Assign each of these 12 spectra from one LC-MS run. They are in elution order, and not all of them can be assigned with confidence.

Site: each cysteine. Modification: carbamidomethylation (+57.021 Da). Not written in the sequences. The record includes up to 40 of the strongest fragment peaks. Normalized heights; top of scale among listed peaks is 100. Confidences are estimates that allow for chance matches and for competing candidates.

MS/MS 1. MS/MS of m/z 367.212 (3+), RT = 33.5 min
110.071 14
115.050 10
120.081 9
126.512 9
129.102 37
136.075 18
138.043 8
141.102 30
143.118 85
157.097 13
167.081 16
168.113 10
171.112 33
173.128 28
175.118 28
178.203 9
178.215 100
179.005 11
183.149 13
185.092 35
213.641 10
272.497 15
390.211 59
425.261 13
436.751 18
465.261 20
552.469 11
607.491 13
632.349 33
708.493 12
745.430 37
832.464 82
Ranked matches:
#1 VAPSLK[+114.0429]SQR (prob. 99%)
PTMs: a diglycine remnant of ubiquitin on K6 | Calculated monoisotopic mass: 1098.6146 Da | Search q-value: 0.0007 | Protein match: Protein ERGIC-53 (LMAN1, P49257) | Precursor neutral mass: 1098.614 Da
Marked peaks: a2 143.118, internal-PS-CO 157.097, internal-PS-H2O 167.081, b2 171.112, y1 175.118, internal-PS 185.092, y3 390.211, y7++ 465.261, y4 632.349, y5 745.430, y6 832.464

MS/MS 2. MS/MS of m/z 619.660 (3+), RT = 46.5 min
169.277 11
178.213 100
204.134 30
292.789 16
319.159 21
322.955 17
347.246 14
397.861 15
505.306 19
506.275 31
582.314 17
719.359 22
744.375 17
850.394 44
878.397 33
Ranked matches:
#1 K[+114.0429]KYGLFKEENPYAR (prob. 25%)
#2 KKYGLFK[+114.0429]EENPYAR (prob. 20%)
#3 KK[+114.0429]YGLFKEENPYAR (prob. 15%)
Precursor neutral mass: 1855.958 Da
Marked peaks, assuming the first: y4 506.275, y7 878.397

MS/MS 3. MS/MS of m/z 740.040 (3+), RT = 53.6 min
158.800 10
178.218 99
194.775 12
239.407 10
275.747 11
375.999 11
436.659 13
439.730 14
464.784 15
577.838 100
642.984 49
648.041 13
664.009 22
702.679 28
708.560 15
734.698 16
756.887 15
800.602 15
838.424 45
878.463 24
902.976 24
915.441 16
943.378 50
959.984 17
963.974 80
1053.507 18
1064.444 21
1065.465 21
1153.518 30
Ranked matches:
#1 LDADKYENDPELEK[+114.0429]IRR (prob. 90%)
PTMs: a diglycine remnant of ubiquitin on K14 | Calculated monoisotopic mass: 2217.1026 Da | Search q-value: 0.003 | Protein match: Acireductone dioxygenase (ADI1, Q9BV57) | Precursor neutral mass: 2217.098 Da
Marked peaks: y6++ 464.784, y8++ 577.838, y11++ 756.887, y12++ 838.424, y14++ 959.984, b9 1064.444

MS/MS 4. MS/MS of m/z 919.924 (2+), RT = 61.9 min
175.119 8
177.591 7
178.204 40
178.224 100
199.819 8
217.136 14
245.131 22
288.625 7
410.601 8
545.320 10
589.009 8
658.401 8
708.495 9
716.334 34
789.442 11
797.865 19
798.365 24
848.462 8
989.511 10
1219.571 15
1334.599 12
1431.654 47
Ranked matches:
#1 LMYPDDDEAMLQK[+114.0429]R (prob. 99%)
PTMs: a diglycine remnant of ubiquitin on K13 | Calculated monoisotopic mass: 1837.8339 Da | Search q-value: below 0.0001 | Protein match: Ankyrin repeat and LEM domain-containing protein 2 (ANKLE2, Q86XL3) | Precursor neutral mass: 1837.833 Da
Marked peaks: y1 175.119, a2 217.136, b2 245.131, y3 545.320, y4 658.401, y11++ 716.334, y5 789.442, y12++ 797.865, y12++ 13C 798.365, y7 989.511, y9 1219.571, y10 1334.599, y11 1431.654

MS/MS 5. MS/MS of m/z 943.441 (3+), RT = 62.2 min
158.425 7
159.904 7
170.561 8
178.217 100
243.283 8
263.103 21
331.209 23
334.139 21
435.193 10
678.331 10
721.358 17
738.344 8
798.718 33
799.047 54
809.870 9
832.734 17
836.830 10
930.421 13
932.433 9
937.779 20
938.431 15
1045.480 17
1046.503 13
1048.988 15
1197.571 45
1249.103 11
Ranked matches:
#1 DFATPSLHTSDQSPGK[+114.0429]HMVTMDGVR (prob. 90%)
PTMs: a diglycine remnant of ubiquitin on K16 | Calculated monoisotopic mass: 2827.3018 Da | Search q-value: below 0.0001 | Protein match: E3 ubiquitin-protein ligase RNF213 (RNF213, Q63HN8) | Precursor neutral mass: 2827.301 Da
Marked peaks: b2 263.103, y3 331.209, b3 334.139, b4 435.193, y6 678.331, y12++ 721.358, p-NH3+++ 937.779, y9 1045.480, y18++ 1048.988, y21++ 1197.571

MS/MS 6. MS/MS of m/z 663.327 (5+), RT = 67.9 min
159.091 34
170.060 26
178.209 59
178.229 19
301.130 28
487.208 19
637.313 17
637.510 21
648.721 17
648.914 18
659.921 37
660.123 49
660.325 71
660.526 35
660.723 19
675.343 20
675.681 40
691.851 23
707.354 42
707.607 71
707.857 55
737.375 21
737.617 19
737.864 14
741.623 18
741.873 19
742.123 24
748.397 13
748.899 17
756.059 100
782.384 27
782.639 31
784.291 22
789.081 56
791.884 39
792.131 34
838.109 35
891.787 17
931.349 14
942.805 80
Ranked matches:
#1 WYHPGCFVK[+114.0429]NREELGFRPEYSASQLK (prob. 85%)
PTMs: a diglycine remnant of ubiquitin on K9 | Calculated monoisotopic mass: 3311.5935 Da | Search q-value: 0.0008 | Protein match: Poly [ADP-ribose] polymerase 1 (PARP1, P09874) | Precursor neutral mass: 3311.599 Da
Marked peaks: immonium W 159.091, b3 487.208, p-NH3^5 659.921, p-NH3^5 13C 660.123, p-NH3^5 13C2 660.325, p-NH3^5 13C3 660.526, y17+++ 675.343, y17+++ 13C 675.681, y12++ 691.851, y13++ 748.397, y13++ 13C 748.899, y18+++ 756.059, y19+++ 789.081, y20+++ 838.109, y23+++ 942.805

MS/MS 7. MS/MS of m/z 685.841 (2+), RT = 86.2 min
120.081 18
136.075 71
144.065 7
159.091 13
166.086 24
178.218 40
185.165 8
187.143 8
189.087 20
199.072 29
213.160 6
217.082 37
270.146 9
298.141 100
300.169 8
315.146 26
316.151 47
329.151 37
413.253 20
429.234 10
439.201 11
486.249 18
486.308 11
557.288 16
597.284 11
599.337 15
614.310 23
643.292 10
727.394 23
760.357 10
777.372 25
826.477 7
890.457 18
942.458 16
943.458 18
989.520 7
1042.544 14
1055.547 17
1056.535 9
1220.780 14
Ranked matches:
#1 DTVLGK[+114.0429]WQYF (prob. 99%)
PTMs: a diglycine remnant of ubiquitin on K6 | Calculated monoisotopic mass: 1369.6667 Da | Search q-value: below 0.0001 | Protein match: Ubiquitin domain-containing protein UBFD1 (UBFD1, O14562) | Precursor neutral mass: 1369.667 Da
Marked peaks: immonium F 120.081, immonium Y 136.075, immonium W 159.091, y1 166.086, internal-VL-CO 185.165, a2 189.087, b2-H2O 199.072, internal-VL 213.160, b2 217.082, b3-H2O 298.141, internal-GK[+114.0429] 300.169, internal-WQ 315.146, b3 316.151, y2 329.151, internal-LGK[+114.0429] 413.253, b4 429.234, y3-H2O 439.201, b5 486.249, internal-K[+114.0429]WQ 557.288, internal-GK[+114.0429]WQ 614.310, y4 643.292, y6 942.458, y6 13C 943.458, b8 1042.544, y7 1055.547

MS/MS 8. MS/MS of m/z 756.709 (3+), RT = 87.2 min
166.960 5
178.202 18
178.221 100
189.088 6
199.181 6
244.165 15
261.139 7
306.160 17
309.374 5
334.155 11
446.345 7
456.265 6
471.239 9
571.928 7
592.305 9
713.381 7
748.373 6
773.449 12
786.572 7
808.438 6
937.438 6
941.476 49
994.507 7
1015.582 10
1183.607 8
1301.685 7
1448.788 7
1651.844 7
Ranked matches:
#1 WFYIDFGGVK[+114.0429]PMGSEPVPK (prob. 90%)
PTMs: a diglycine remnant of ubiquitin on K10 | Calculated monoisotopic mass: 2267.1085 Da | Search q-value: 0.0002 | Protein match: Electrogenic aspartate/glutamate antiporter SLC25A13, mitochondrial (SLC25A13, Q9UJS0) | Precursor neutral mass: 2267.105 Da
Marked peaks: y2 244.165, a2 306.160, b2 334.155, y9++ 471.239, y10++ 592.305, y7 713.381, y9 941.476, y10 1183.607

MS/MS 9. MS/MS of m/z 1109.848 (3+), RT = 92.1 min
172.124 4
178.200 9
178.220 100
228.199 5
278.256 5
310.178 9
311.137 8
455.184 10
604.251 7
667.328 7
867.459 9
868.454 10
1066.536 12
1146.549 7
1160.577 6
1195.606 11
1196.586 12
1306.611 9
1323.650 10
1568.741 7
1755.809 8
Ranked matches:
#1 [+42.0106]-AASGSGMAQK[+114.0429]TWELANNMQEAQSIDEIYK (prob. 90%)
PTMs: acetylation on the N-terminus and a diglycine remnant of ubiquitin on K10 | Calculated monoisotopic mass: 3326.5184 Da | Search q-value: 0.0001 | Protein match: COP9 signalosome complex subunit 5 (COPS5, Q92905) | Precursor neutral mass: 3326.522 Da
Marked peaks: y2 310.178, b4-H2O 311.137, b6-H2O 455.184, b7 604.251, y5 667.328, y7 867.459, y9 1066.536, b11 1146.549, y10 1195.606, y11-NH3 1306.611, y11 1323.650, y13 1568.741

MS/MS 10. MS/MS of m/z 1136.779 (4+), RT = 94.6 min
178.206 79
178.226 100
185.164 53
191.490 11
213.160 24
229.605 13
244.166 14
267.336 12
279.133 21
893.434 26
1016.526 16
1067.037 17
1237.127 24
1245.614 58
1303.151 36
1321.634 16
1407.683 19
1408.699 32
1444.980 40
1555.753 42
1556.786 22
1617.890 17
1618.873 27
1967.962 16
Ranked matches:
#1 IVSDGEDEDDSFKDTSSINPFNTSLFQFSSVK[+114.0429]QFDASTPK (prob. 60%)
Precursor neutral mass: 4543.087 Da
Marked peaks: a2 185.164, b2 213.160, y2 244.166, y8 893.434, y21++ 1245.614, y12 1408.699, y13 1555.753

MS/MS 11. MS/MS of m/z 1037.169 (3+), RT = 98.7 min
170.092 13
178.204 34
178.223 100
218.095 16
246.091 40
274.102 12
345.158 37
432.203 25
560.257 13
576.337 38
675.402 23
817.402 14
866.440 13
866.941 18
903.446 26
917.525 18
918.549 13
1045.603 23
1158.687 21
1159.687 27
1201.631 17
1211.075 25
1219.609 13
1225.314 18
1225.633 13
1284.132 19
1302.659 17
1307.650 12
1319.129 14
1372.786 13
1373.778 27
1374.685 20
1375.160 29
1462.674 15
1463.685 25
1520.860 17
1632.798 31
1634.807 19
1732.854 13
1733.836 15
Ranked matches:
#1 NMVQAEQENDTSGWFDVLQK[+114.0429]VSTQLK (prob. 90%)
PTMs: a diglycine remnant of ubiquitin on K20 | Calculated monoisotopic mass: 3108.4822 Da | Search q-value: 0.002 | Protein match: Huntingtin (HTT, P42858) | Precursor neutral mass: 3108.485 Da
Marked peaks: a2 218.095, b2 246.091, b3 345.158, y5 576.337, y6 675.402, y7 917.525, y8 1045.603, y9 1158.687, y9 13C 1159.687, y22++ 1319.129, y11 1372.786, y23-NH3++ 1374.685

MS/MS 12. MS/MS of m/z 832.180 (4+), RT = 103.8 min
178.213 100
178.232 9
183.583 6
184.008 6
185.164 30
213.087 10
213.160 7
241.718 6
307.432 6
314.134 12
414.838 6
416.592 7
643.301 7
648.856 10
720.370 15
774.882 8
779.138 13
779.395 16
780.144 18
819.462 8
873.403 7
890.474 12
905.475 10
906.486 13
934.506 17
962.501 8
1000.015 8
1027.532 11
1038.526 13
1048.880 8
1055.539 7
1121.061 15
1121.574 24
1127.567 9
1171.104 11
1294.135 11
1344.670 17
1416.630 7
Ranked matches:
#1 VIPDTLTDMVNQMTEK[+114.0429]VGLVHGLPYVADR (prob. 90%)
PTMs: a diglycine remnant of ubiquitin on K16 | Calculated monoisotopic mass: 3324.6846 Da | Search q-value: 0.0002 | Protein match: Ceramide glucosyltransferase (UGCG, Q16739) | Precursor neutral mass: 3324.691 Da
Marked peaks: a2 185.164, b2 213.160, internal-PDT 314.134, y12++ 648.856, y6 720.370, y27++++ 779.138, y27++++ 13C 779.395, y14++ 819.462, y8 890.474, y16++ 934.506, y17++ 1000.015, y9 1027.532, y27+++ 1038.526, y18-NH3++ 1055.539

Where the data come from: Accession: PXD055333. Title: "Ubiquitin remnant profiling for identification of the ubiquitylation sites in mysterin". Taxonomy: Homo sapiens. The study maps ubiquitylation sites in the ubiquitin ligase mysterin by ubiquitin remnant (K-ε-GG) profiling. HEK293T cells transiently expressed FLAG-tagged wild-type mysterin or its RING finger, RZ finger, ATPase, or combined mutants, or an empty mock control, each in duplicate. Sample details: strain: HEK293T; material: cells; genotype: mysterin RING finger mutant (H4014N) overexpression; extract: K-ε-GG ubiquitin remnant peptide enrichment. Digestion was done with trypsin. Instrument and fragmentation method: Orbitrap Fusion Lumos, HCD.